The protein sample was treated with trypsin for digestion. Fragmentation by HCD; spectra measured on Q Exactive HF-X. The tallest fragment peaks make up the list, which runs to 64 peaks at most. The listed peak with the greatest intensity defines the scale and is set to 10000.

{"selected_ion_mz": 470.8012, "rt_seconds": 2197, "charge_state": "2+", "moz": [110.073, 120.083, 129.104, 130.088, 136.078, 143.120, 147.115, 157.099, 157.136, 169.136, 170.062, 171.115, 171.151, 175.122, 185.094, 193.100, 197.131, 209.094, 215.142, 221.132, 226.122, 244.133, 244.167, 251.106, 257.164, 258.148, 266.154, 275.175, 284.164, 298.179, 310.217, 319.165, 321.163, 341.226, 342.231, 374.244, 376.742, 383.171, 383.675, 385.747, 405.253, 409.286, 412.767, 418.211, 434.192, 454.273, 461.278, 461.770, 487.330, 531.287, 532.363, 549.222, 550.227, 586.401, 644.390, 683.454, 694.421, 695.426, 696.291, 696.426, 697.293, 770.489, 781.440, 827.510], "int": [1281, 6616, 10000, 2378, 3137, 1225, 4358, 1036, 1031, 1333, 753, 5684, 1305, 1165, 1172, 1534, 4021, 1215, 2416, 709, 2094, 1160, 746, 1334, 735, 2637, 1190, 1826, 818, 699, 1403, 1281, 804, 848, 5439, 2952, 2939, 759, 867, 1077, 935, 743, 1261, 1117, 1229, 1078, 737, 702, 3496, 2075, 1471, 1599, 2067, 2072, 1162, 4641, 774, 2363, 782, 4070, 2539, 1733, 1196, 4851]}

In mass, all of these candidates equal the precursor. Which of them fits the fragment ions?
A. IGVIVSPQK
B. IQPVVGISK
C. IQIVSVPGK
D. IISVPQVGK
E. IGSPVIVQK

IGSPVIVQK, choice E.

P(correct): 99%
Peak labels:
129.104	y1-H2O+
171.115	b2+
342.231	y6++
827.510	y8+
683.454	y6+
147.115	y1+
487.330	y4+
374.244	y3+
376.742	y7-H2O++
258.148	b3+
130.088	y1-NH3+
586.401	y5+
275.175	y2+
770.489	y7+
310.217	internal-PVI
143.120	a2+
266.154	internal-SPV-H2O
454.273	b5+
385.747	y7++
405.253	y8-H2O++
284.164	internal-SPV
244.167	y4++
409.286	internal-PVIV
257.164	y2-H2O+